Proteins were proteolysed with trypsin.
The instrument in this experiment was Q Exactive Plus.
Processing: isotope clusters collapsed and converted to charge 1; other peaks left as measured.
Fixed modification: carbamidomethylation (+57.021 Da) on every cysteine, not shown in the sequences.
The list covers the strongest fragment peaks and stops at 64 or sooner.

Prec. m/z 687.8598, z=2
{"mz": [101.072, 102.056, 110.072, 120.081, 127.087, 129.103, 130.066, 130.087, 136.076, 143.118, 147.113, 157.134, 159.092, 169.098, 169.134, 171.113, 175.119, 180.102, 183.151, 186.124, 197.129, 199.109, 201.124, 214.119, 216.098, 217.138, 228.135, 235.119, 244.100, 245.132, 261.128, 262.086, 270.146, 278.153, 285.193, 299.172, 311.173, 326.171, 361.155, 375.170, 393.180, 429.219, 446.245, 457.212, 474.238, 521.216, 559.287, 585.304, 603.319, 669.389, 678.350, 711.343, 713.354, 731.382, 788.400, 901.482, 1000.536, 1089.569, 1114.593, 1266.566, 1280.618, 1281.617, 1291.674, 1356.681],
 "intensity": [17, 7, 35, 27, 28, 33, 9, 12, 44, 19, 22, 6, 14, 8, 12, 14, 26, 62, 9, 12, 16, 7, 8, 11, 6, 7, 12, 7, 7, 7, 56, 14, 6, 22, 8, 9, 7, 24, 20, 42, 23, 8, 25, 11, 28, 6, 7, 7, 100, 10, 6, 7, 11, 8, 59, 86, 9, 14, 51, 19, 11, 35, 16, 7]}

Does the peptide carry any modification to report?
Yes, report oxidation on M2.

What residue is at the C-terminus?
K, that is, lysine.

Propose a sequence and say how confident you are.
1) IM(ox)NVLGQPIDMK (99%)

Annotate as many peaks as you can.
- 101.07: imm Q
- 129.10: y1-H2O+
- 130.09: y1-NH3+
- 143.12: int. LG-CO
- 147.11: y1+
- 171.11: int. LG
- 186.12: int. NV-CO
- 197.13: b2-CH4SO+
- 214.12: int. NV
- 261.13: b2+
- 262.09: int. M(ox)N
- 278.15: y2+
- 299.17: int. LGQ
- 311.17: b3-CH4SO+
- 326.17: int. PID
- 361.16: int. M(ox)NV
- 375.17: b3+
- 393.18: y3+
- 446.25: a4+
- 457.21: b4-NH3+
- 474.24: b4+
- 585.30: y5-H2O+
- 603.32: y5+
- 731.38: y6+
- 788.40: y7+
- 901.48: y8+
- 1114.59: y10+

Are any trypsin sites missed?
Missed sites: 0.

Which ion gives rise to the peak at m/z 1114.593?
At m/z 1114.593 the ion is y10+, which denotes the last 10 residues (NVLGQPIDMK), charge 1+.

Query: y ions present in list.
y1, y2, y3, y5, y6, y7, y8 and y10.

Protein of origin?
ATP synthase subunit beta (atpD, A0ABD0BT61), residues 88 to 99.